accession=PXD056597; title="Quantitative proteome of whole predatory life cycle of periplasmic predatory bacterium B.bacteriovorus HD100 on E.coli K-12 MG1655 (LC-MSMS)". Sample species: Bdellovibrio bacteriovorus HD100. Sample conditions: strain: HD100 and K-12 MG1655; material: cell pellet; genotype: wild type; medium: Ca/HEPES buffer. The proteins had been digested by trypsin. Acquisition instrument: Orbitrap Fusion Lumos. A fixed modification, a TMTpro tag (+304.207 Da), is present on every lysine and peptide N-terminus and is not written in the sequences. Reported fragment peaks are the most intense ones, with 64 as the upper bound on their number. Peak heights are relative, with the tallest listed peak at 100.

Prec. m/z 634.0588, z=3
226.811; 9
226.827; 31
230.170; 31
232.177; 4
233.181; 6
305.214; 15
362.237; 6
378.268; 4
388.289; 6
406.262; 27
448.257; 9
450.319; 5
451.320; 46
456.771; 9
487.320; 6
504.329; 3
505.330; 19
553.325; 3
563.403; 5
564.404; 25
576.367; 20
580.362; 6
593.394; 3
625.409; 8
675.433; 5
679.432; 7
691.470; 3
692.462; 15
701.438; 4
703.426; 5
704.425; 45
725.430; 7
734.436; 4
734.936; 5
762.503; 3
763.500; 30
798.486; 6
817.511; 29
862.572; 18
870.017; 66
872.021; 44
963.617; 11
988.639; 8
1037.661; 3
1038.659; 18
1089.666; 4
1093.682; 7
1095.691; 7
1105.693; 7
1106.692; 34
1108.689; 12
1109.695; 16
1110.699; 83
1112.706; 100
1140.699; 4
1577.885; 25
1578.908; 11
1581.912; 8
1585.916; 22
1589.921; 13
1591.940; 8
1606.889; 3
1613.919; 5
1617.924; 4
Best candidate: GHSGIRPLVVEK
Est. probability: 0.90
Modifications: only the fixed ones
Formula: C73[13C]14H148N20[15N]4O22
Precursor error: -0.3 ppm
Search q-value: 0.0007
Source protein: Histidine ammonia-lyase (hutH, Q6MJM1)
Position in protein: 109-120
Organism: Bdellovibrio bacteriovorus
Observed mass: 1899.155 Da
Order not fixed by the main ion series: S3-R6, P7-V9
Ions assigned: 451.320: y(1), 305.214: cleaved tag, 448.257: b(6)-NH3²⁺, 456.771: b(6)²⁺, 988.639: y(6), 725.430: b(11)²⁺, 679.432: y(3), 580.362: y(2), 362.237: b(1), 701.438: y(10)²⁺, 553.325: b(8)-NH3²⁺